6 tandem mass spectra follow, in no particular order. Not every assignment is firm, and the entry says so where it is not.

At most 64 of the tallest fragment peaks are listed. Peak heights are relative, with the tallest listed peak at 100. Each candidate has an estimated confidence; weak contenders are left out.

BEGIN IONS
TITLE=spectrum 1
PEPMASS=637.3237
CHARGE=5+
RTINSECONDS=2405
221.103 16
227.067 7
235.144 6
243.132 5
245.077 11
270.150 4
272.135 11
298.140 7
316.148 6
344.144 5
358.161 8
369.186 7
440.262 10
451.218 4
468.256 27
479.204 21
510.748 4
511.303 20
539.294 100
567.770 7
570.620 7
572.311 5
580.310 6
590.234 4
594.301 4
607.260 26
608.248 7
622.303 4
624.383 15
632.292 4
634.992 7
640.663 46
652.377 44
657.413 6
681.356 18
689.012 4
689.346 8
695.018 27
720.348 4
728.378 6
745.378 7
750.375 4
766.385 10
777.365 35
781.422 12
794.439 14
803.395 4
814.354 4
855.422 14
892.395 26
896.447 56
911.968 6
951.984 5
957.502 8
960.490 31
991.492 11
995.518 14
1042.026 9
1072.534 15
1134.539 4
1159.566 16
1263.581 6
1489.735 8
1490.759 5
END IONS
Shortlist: unassigned

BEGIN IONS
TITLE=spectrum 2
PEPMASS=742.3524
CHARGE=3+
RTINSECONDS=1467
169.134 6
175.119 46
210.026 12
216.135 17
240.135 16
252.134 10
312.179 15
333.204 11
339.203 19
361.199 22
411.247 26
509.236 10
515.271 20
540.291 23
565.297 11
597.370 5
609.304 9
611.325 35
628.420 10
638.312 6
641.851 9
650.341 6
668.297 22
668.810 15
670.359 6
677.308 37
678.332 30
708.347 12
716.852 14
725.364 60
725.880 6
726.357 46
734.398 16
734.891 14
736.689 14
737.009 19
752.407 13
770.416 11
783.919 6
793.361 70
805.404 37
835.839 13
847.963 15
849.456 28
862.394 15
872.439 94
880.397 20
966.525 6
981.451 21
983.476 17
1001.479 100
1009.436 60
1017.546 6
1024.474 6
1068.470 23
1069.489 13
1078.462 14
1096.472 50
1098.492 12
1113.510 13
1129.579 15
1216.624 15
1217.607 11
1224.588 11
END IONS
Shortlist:
#1 [Carbamidomethyl]-RFPGYDSESKEFNAEVHR (prob. 0.70)
#2 something unlisted (prob. 0.30)
Marked peaks:
175.119	y1
216.135	int. SK
312.179	y2
333.204	a2
361.199	b2
411.247	y3
515.271	b4
540.291	y4
565.297	y9²⁺
611.325	y5
650.341	a5
668.297	b11-H2O²⁺
677.308	b11²⁺
678.332	b5
708.347	y6-NH3
716.852	y12²⁺
725.364	y6
793.361	b6
862.394	b7-H2O
872.439	y7
880.397	b7
983.476	y8-H2O
1001.479	y8
1009.436	b8
1068.470	a9
1078.462	b9-H2O
1096.472	b9
1129.579	y9
1216.624	y10

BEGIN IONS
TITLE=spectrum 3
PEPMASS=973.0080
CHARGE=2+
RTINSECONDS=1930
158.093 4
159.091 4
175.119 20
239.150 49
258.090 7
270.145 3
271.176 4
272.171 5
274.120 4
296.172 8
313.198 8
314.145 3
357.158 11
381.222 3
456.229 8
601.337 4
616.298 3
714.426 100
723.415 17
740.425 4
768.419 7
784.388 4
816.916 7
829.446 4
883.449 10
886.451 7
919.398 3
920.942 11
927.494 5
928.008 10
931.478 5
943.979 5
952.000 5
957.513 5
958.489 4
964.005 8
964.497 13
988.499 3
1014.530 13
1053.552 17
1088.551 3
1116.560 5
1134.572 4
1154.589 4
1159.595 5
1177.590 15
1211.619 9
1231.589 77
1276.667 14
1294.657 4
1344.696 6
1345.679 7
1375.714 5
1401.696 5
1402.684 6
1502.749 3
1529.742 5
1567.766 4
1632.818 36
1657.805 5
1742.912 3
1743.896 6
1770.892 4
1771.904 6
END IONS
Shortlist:
#1 [Carbamidomethyl]-VRPC[Carbamidomethyl]VVYGGADIGQQIR (prob. 0.55)
#2 something unlisted (prob. 0.45)
Marked peaks:
158.093	y1-NH3
175.119	y1
258.090	int. PC[Carbamidomethyl]
271.176	y2-NH3
296.172	b2-NH3
313.198	b2
314.145	int. GQQ
357.158	int. PC[Carbamidomethyl]V
456.229	int. PC[Carbamidomethyl]VV
601.337	y5
616.298	b11²⁺
714.426	y6
740.425	a6
768.419	b6
816.916	y15²⁺
829.446	y7
886.451	y16-NH3²⁺
931.478	b7
957.513	y9
964.005	precursor-H2O²⁺
964.497	precursor-NH3²⁺
988.499	b8
1014.530	y10
1116.560	b10
1159.595	y11-H2O
1177.590	y11
1231.589	b11
1276.667	y12
1375.714	y13
1401.696	b13
1529.742	b14
1632.818	y15
1657.805	b15
1770.892	b16
1771.904	y16-NH3

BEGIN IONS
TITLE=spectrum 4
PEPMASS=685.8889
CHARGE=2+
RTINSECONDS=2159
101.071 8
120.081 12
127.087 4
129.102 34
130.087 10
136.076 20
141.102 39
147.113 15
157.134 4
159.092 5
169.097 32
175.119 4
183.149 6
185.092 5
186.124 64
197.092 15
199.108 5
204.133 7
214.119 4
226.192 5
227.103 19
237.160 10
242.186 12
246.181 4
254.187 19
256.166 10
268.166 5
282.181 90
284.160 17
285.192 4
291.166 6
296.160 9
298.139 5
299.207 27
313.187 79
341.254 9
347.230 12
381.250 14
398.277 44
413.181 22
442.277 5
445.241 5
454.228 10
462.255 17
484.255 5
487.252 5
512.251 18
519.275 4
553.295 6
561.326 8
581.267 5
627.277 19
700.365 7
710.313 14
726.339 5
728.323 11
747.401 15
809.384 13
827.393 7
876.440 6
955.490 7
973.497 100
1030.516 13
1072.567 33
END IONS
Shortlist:
#1 [Carbamidomethyl]-LKVPEWVDTVK (prob. 0.65)
#2 LK[Carbamidomethyl]VPEWVDTVK (prob. 0.05)
#3 something unlisted (prob. 0.30)
Marked peaks, taking the likeliest candidate:
129.102	y1-H2O
130.087	y1-NH3
147.113	y1
159.092	imm W
246.181	y2
282.181	b2-NH3
299.207	b2
347.230	y3
381.250	b3-NH3
398.277	b3
413.181	int. PEW
462.255	y4
487.252	y8²⁺
512.251	int. VPEW
561.326	y5
627.277	int. PEWVD
728.323	int. PEWVDT
747.401	y6
876.440	y7
955.490	y8-H2O
973.497	y8
1072.567	y9

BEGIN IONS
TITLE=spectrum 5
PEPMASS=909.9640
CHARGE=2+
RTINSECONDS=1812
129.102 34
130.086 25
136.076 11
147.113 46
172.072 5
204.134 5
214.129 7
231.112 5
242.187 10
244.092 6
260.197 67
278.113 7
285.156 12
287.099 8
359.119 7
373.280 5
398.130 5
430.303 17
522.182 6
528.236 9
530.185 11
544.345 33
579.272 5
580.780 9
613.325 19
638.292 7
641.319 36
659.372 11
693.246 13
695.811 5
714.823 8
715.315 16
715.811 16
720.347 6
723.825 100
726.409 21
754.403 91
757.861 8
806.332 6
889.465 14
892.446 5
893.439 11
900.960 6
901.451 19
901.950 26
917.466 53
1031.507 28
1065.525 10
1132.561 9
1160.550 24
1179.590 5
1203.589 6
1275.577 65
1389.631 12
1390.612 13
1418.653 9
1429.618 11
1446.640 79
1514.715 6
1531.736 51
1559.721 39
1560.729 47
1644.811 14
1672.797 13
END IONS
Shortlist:
#1 [Carbamidomethyl]-RGPC[Carbamidomethyl]IIYNEDNGIIK (prob. 0.45)
#2 something unlisted (prob. 0.55)
Marked peaks:
129.102	y1-H2O
130.086	y1-NH3
136.076	imm Y
147.113	y1
172.072	int. NG
214.129	b1
242.187	y2-H2O
244.092	int. NE
260.197	y2
278.113	int. YN
285.156	int. NGI
287.099	int. DNG
359.119	int. NED
373.280	y3
430.303	y4
522.182	int. YNED
528.236	b4
544.345	y5
580.780	b9²⁺
613.325	a5
638.292	b10²⁺
641.319	b5
659.372	y6
714.823	b12-H2O²⁺
715.315	b12-NH3²⁺
715.811	b12-NH3²⁺ 13C
723.825	b12²⁺
726.409	a6
754.403	b6
889.465	a7
900.960	precursor-H2O²⁺
901.451	precursor-NH3²⁺
901.950	precursor-NH3²⁺ 13C
917.466	b7
1031.507	b8
1065.525	y9
1132.561	a9
1160.550	b9
1275.577	b10
1389.631	b11
1418.653	a12
1429.618	b12-NH3
1446.640	b12
1531.736	y13-NH3
1559.721	b13
1560.729	b13 13C
1644.811	a14
1672.797	b14

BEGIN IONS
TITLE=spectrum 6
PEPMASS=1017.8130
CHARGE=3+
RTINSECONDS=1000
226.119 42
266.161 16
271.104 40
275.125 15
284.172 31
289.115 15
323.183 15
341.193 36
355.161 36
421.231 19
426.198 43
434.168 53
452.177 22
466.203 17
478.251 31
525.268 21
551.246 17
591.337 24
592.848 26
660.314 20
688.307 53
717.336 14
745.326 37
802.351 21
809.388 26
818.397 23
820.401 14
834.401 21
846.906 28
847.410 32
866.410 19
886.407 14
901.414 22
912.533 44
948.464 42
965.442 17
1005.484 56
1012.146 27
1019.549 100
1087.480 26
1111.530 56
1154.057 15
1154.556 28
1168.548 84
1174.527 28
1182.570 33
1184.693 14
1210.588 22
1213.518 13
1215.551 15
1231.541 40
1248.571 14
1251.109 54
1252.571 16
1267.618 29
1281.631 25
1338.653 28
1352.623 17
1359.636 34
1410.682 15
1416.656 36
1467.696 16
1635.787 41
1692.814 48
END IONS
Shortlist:
#1 NSSYVHGGVDASGKPQEAVYGQNDIHH[Carbamidomethyl]K (prob. 0.50)
#2 NSSYVHGGVDASGKPQEAVYGQNDIH[Carbamidomethyl]HK (prob. 0.20)
#3 something unlisted (prob. 0.30)
Marked peaks, taking the likeliest candidate:
226.119	int. PQ
271.104	b3-H2O
289.115	b3
323.183	y2-H2O
341.193	y2
355.161	int. PQE
426.198	int. PQEA
434.168	b4-H2O
452.177	b4
478.251	y3
525.268	int. PQEAV
551.246	b5
591.337	y4
660.314	a6
688.307	b6
717.336	a7
745.326	b7
802.351	b8
820.401	y6
846.906	y14²⁺
847.410	y14²⁺ 13C
901.414	b9
948.464	y7
1005.484	y8
1012.146	precursor-NH3³⁺
1087.480	b11
1154.057	y21²⁺
1154.556	y21²⁺ 13C
1168.548	y9
1182.570	y22²⁺
1213.518	b13-H2O
1231.541	b13
1251.109	y23²⁺
1267.618	y10
1338.653	y11
1359.636	b14
1467.696	y12
1692.814	y14

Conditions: The biological material was derived from Homo sapiens. The study asks how SIRT6 and the anaphase-promoting complex (APC/C) regulate each other during mitosis. HEK293T cells stably expressing FLAG-tagged SIRT6 or an empty vector were arrested in mitosis with paclitaxel, and anti-FLAG immunoprecipitates were analysed by affinity purification mass spectrometry to find SIRT6 interaction partners. Paclitaxel-arrested 293T cells lysed, anti-FLAG immunoprecipitation, SDS-PAGE, in-gel tryptic digestion; nano-LC C18 120 min gradient, Q Exactive HF-X DDA, ion trap CID MS/MS; Sequest HT/Proteome Discoverer and SAINT scoring. Sample details: strain: HEK293T; material: cells; treatment: paclitaxel (mitotic arrest); time: mitosis; medium: DMEM with 10% fetal bovine serum; extract: anti-FLAG immunoprecipitation, in-gel digest. The digestion used trypsin. The peptide ions were fragmented by HCD.